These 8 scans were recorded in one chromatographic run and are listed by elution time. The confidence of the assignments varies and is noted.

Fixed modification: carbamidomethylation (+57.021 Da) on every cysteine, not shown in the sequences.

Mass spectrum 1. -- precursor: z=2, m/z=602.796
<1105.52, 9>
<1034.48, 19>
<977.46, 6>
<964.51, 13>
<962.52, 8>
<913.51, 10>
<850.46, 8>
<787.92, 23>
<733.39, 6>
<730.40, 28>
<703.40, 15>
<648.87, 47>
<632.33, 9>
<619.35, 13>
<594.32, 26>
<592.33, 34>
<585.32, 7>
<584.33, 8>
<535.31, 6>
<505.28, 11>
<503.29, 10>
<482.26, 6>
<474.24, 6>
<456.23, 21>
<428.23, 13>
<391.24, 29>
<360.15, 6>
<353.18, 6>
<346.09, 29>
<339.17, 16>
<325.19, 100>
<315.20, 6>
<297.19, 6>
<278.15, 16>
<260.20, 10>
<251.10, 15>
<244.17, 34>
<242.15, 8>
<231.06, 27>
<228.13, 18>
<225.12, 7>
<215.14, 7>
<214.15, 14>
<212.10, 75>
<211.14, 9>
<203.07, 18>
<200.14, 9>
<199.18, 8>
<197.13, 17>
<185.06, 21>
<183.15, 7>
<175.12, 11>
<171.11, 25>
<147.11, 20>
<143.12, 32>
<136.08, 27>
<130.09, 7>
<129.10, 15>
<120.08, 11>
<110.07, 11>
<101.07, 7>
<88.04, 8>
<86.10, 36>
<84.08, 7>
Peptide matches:
  VAGN[Deamidated]ENPFDIK: high
  VAGNEN[Deamidated]PFDIK: very low
The doubt is over which residue is modified.
Formula: C53H81N13O19; Cleavages seen: 7 of 10; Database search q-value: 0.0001; Order not fixed by the main ion series: N4-E5, P7-D9
Fragment matches (best match): 84.08: immonium K-17, 86.10: immonium L/I, 88.04: immonium D, 120.08: immonium F, 129.10: y1-18, 130.09: y1-17, 143.12: a2, 147.11: y1, 171.11: b2, 200.14: a3, 228.13: b3, 260.20: y2, 360.15: PFD internal, 619.35: y5, 733.39: y6, 977.46: y8, 1034.48: y9, 1105.52: y10

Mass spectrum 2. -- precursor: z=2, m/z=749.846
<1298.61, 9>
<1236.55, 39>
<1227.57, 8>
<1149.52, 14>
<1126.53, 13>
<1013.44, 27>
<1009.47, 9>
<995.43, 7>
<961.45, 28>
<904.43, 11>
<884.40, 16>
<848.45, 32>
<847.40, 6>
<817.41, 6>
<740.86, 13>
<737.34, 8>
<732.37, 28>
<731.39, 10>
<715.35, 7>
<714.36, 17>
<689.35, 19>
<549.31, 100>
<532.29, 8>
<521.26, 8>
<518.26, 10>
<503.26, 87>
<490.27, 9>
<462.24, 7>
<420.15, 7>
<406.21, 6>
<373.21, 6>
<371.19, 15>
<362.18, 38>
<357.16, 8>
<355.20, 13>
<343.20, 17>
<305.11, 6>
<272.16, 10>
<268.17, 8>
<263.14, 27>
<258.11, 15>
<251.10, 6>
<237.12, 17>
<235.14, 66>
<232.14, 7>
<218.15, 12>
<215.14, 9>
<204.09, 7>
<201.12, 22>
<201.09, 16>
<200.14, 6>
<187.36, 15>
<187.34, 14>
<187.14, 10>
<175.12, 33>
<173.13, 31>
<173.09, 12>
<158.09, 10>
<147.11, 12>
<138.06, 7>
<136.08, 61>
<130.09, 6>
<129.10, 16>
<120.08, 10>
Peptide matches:
  VYSGMGSQWPGMAK: very high
Formula: C66H99N17O19S2; Cleavages seen: 10 of 13; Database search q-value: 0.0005; Cleavage: one end was not made by the enzyme; Order not fixed by the main ion series: V1-Y2, G4-M5, G11-M12
Fragment matches: 129.10: y1-18, 130.09: y1-17, 136.08: immonium Y, 147.11: y1, 200.14: y2-18, 201.12: y2-17, 218.15: y2, 235.14: a2, 263.14: b2, 357.16: PGMA internal, 406.21: y4, 503.26: y5, 689.35: y6, 817.41: y7, 904.43: y8, 961.45: y9, 1149.52: y11, 1236.55: y12

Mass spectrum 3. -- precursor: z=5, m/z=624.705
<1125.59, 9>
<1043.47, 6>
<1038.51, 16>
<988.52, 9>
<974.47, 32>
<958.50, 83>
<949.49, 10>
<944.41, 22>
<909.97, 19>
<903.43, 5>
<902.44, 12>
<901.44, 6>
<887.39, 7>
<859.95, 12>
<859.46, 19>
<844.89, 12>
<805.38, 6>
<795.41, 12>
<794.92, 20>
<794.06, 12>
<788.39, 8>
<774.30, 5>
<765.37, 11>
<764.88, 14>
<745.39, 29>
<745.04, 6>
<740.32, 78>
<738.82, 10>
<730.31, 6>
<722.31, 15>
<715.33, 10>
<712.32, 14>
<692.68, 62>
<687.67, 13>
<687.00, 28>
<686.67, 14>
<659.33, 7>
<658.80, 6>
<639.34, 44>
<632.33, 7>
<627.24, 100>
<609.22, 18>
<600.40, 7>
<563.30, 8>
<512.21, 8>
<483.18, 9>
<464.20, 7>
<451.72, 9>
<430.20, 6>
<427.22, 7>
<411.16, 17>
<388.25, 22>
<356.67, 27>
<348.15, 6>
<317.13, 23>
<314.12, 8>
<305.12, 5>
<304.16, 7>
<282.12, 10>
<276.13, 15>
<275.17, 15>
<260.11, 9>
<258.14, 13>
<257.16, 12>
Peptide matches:
  SGHETDIFGVCPTEVVQHHESGDLVIQK with an M+1 precursor: very high
Formula: C134H208N38O46S; Cleavages seen: 17 of 27; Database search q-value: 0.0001; Order not fixed by the main ion series: S1-H3, T13-E14, V16-H18, E20-D23, L24-V25, Q27-K28
Fragment matches: 257.16: y2-18, 258.14: y2-17, 260.11: VC internal, 275.17: y2, 282.12: b3, 304.16: FGV internal, 305.12: b6-18^2+, 314.12: b6^2+, 317.13: GVC internal, 388.25: y3, 411.16: b4, 427.22: PTEV internal, 464.20: FGVC internal, 483.18: HETD internal, 512.21: b5, 563.30: y10^2+, 600.40: y5, 609.22: b6-18, 627.24: b6, 639.34: y17^3+, 692.68: y18^3+, 712.32: a7, 722.31: b7-18, 740.32: b7, 745.39: y13^2+, 794.92: y14^2+, 887.39: b8, 901.44: y16-17^2+, 909.97: y16^2+, 944.41: b9, 949.49: y17-18^2+, 958.50: y17^2+, 988.52: y9, 1038.51: y18^2+, 1043.47: b10, 1125.59: y10

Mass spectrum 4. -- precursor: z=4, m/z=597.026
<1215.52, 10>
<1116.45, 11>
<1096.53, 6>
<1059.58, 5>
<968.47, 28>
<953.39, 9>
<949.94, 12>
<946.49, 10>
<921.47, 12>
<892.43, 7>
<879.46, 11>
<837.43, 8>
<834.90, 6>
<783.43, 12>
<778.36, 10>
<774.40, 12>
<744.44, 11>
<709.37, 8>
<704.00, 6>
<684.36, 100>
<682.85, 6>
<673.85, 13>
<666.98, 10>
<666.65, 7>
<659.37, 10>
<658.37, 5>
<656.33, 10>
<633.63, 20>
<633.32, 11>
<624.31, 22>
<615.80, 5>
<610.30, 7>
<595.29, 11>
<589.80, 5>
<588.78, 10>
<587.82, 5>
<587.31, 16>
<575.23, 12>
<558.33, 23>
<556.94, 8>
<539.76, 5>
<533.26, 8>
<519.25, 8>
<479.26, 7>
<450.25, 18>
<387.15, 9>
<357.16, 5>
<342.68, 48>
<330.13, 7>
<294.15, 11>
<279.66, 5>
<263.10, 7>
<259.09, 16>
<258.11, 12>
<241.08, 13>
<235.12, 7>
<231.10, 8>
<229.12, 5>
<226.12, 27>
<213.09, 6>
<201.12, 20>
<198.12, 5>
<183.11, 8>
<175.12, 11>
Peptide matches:
  GAEEVDDLDEHDLYVPHFQR with an M+1 precursor: very high
Formula: C104H150N28O37; Cleavages seen: 14 of 19; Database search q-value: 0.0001; Order not fixed by the main ion series: G1-E3, D9-E10, H11-D12, F18-Q19
Fragment matches: 175.12: y1, 201.12: EV-28 internal, 229.12: EV internal, 231.10: EE-28 internal, 235.12: PH internal, 241.08: EE-18 internal, 258.11: b3, 259.09: EE internal, 294.15: y4^2+, 330.13: AEE internal, 342.68: y5^2+, 387.15: b4, 450.25: y3, 519.25: y12^3+, 556.94: y13^3+, 587.31: y4, 595.29: y14^3+, 633.63: y15^3+, 656.33: y10^2+, 666.65: y16^3+, 666.98: y16^3+ M+1, 684.36: y5, 778.36: y12^2+, 783.43: y6, 834.90: y13^2+, 892.43: y14^2+, 946.49: y7, 949.94: y15^2+, 1059.58: y8

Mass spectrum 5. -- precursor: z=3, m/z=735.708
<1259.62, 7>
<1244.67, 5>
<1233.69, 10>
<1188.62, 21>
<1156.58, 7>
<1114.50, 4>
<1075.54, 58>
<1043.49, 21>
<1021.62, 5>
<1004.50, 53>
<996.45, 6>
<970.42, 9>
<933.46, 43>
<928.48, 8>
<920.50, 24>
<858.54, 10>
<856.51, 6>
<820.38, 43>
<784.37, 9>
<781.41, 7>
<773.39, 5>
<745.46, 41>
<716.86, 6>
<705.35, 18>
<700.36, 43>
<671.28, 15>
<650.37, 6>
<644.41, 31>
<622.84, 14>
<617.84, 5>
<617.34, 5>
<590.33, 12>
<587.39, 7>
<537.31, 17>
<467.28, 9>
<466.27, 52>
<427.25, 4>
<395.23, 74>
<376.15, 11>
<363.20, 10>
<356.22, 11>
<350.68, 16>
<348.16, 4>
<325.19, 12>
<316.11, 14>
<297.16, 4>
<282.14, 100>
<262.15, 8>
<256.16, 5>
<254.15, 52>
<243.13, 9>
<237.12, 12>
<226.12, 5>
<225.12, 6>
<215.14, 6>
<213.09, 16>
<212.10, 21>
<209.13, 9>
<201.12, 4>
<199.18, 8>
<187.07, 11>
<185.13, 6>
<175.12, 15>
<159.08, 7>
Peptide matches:
  GEPGAACVDIPDYLTGSLLVR with an M+2 precursor: high
Formula: C96H155N25O32S; Cleavages seen: 7 of 20; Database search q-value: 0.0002; Order not fixed by the main ion series: G1-E2, P3-I10, P11-Y13, S17-V20
Fragment matches: 159.08: a2, 175.12: y1, 187.07: b2, 587.39: y5, 617.34: y11^2+, 617.84: y11^2+ M+1, 644.41: y6, 745.46: y7, 858.54: y8, 970.42: b10, 1233.69: y11

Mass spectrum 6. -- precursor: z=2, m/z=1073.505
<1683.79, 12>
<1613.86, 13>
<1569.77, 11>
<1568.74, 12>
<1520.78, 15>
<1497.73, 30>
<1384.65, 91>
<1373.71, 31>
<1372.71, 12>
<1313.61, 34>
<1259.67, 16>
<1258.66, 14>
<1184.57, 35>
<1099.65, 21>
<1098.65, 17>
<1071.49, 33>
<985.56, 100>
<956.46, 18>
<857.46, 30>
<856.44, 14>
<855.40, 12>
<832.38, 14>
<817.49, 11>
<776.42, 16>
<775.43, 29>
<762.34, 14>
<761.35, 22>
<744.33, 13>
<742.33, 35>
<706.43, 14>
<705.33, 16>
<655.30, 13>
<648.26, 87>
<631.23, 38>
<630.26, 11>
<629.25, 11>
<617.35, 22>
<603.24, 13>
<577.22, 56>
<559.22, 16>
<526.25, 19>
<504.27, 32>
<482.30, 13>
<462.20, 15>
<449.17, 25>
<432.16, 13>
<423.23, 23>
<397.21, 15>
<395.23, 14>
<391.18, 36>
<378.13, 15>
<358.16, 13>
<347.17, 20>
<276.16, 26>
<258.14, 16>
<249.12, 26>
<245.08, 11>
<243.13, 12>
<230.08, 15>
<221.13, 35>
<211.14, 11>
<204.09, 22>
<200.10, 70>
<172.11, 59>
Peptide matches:
  TFTDCFN[Deamidated]CLPISAIIDEK with an M+1 precursor: moderate
  TFTDCFNCLPISAIIDEK with an M+2 precursor: very low
The 1 Da shift has two readings: isotope or deamidation.
Fragment matches (best match): 221.13: a2, 249.12: b2, 258.14: y2-18, 276.16: y2, 358.16: IDE internal, 391.18: y3, 482.30: PISAI internal, 504.27: y4, 617.35: y5, 775.43: y7, 832.38: y14-17^2+, 985.56: y9, 1098.65: y10, 1099.65: y10 M+1, 1258.66: y11, 1259.67: y11 M+1, 1373.71: y12, 1520.78: y13

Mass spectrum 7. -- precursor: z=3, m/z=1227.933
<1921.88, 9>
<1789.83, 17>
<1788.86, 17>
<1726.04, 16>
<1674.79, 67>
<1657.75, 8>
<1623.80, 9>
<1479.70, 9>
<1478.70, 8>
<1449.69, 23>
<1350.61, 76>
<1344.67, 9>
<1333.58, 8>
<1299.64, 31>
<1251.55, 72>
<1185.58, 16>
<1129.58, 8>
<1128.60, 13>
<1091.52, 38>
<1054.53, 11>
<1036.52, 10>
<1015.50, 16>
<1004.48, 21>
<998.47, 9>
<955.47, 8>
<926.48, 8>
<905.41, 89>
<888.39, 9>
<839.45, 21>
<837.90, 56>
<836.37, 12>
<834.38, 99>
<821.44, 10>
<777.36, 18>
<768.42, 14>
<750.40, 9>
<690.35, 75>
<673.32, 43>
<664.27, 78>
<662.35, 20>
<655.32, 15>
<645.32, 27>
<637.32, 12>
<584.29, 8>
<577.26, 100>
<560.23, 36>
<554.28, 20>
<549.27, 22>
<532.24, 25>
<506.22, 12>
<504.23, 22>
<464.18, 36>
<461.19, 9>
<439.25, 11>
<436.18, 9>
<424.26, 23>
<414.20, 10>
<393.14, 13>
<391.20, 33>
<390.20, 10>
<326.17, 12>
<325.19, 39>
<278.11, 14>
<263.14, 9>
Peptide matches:
  IADNYIPDLIDTLASQM[Oxidation]NPQVVCSVAGLCNNEK with an M+3 precursor: moderate
  IADNYIPDLIDTLASQM[Oxidation]N[Deamidated]PQVVCSVAGLCNNEK with an M+2 precursor: very low
The 1 Da shift has two readings: isotope or deamidation.
Fragment matches (best match): 278.11: NY internal, 325.19: PQV internal, 326.17: IPD internal, 390.20: y3, 391.20: NYI internal, 393.14: DNY internal, 414.20: b4, 424.26: PQVV internal, 439.25: IPDL internal, 464.18: ADNY internal, 504.23: y4, 506.22: DNYI internal, 549.27: a5, 554.28: PDLID internal, 560.23: b5-17, 577.26: b5, 584.29: PQVVC internal, 662.35: a6, 664.27: y5, 673.32: b6-17, 690.35: b6, 777.36: y6, 834.38: y7, 837.90: y15^2+, 888.39: y8-17, 905.41: y8, 998.47: b9-17, 1004.48: y9, 1015.50: b9, 1091.52: y10, 1128.60: b10, 1251.55: y11, 1333.58: y12-17, 1344.67: b12, 1350.61: y12, 1449.69: y13, 1657.75: y15-17, 1674.79: y15

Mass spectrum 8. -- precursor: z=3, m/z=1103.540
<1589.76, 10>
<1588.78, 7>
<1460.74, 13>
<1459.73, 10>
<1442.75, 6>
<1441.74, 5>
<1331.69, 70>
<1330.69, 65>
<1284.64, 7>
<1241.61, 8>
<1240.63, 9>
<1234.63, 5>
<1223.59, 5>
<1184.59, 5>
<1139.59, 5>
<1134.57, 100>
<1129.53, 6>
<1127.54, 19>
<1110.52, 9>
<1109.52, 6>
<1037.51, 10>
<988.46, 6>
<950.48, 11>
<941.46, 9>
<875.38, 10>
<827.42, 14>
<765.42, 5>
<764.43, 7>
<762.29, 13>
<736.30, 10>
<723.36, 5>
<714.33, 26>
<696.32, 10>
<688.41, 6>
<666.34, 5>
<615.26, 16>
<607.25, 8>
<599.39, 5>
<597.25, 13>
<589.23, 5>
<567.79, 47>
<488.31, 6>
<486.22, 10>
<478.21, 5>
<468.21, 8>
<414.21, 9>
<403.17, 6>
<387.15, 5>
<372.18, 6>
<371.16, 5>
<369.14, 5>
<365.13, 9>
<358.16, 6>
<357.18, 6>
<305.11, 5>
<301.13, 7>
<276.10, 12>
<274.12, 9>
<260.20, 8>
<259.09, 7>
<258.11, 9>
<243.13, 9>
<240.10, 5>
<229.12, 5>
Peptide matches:
  EVEQEVINWIFGCLEEPVPSGEFEDILK with an M+3 precursor: very high
Formula: C150H225N33O49S; Cleavages seen: 18 of 27; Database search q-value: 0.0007; Order not fixed by the main ion series: E1-V2, F11-L14, P17-V18, G21-E22, F23-E24, D25-I26, L27-K28
Fragment matches: 229.12: b2, 240.10: EQ-18 internal, 243.13: LE internal, 258.11: EQ internal, 260.20: y2, 301.13: NW internal, 357.18: VEQ internal, 358.16: b3, 365.13: FGC internal, 369.14: EQE-18 internal, 371.16: PSGE internal, 372.18: LEE internal, 387.15: EQE internal, 403.17: CLE internal, 414.21: INW internal, 468.21: b4-18, 478.21: IFGC internal, 486.22: b4, 488.31: y4, 567.79: y10^2+, 597.25: b5-18, 615.26: b5, 696.32: b6-18, 714.33: b6, 764.43: y6, 827.42: b7, 941.46: b8, 950.48: y8, 1037.51: y9, 1109.52: b9-18, 1110.52: b9-17, 1127.54: b9, 1134.57: y10, 1223.59: b10-17, 1240.63: b10, 1330.69: y12, 1331.69: y12 M+1, 1441.74: y13-18, 1442.75: y13-18 M+1, 1459.73: y13, 1460.74: y13 M+1, 1588.78: y14

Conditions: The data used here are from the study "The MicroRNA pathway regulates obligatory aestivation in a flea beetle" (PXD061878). The sample is from Psylliodes chrysocephalus. Experimental condition: material: whole body, adult females (pool of 4). The enzyme used for digestion was trypsin. Fragmentation was carried out by HCD, with Q Exactive as the instrument.